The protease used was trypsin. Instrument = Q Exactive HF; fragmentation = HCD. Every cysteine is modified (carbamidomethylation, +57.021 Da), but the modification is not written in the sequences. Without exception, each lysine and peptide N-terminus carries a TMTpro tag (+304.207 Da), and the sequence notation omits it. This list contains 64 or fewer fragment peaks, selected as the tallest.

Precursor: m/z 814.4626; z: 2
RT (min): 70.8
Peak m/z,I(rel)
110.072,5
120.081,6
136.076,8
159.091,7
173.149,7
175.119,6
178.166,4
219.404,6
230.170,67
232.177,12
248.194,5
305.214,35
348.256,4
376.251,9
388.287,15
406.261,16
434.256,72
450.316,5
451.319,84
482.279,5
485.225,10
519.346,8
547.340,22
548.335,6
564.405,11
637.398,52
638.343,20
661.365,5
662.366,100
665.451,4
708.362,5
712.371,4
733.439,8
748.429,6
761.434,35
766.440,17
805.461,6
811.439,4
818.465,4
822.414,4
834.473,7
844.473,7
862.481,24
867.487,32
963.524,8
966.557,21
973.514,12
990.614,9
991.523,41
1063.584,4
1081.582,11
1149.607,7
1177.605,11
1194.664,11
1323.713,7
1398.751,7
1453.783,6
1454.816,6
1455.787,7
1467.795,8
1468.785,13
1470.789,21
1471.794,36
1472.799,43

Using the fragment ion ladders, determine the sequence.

Neutral mass 1626.911 Da (precursor m/z 814.4626, 2+).

y ions in order from the C-terminus, measured from water plus a proton (19.018):
y1 451.319: +432.301 = K(+304.21)
y2 637.398: +186.079 = W
y3 766.440: +129.042 = E
y4 867.487: +101.047 = T
y5 966.557: +99.070 = V
y6 1081.582: +115.025 = D
y7 1194.664: +113.082 = L/I
From the end of the y ladder to the whole peptide (MH+): 433.25 = E with the terminal +304.21

b-ion series, N-terminus onward, starting at 1.007 (a proton):
b1 434.256: +433.249 = E with the terminal +304.21
b2 547.340: +113.084 = L/I
b3 662.366: +115.026 = D
b4 761.434: +99.068 = V
b5 862.481: +101.047 = T
b6 991.523: +129.042 = E
b7 1177.605: +186.082 = W
From the last b ion to the whole peptide (MH+ - H2O): 432.30 = K(+304.21)

Peptide: EIDVTEWK | calculated mass: 1626.911 Da. These steps cannot tell L from I.

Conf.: near certain
Assigned peaks:
159.091	Imm-W
305.214	intact tag
406.261	a1
434.256	b1
451.319	y1
519.346	a2
547.340	b2
637.398	y2
662.366	b3
733.439	a4
748.429	y3-H2O
761.434	b4
766.440	y3
805.461	precursor-H2O^2+
844.473	b5-H2O
862.481	b5
867.487	y4
963.524	a6
966.557	y5
973.514	b6-H2O
991.523	b6
1081.582	y6
1149.607	a7
1177.605	b7
1194.664	y7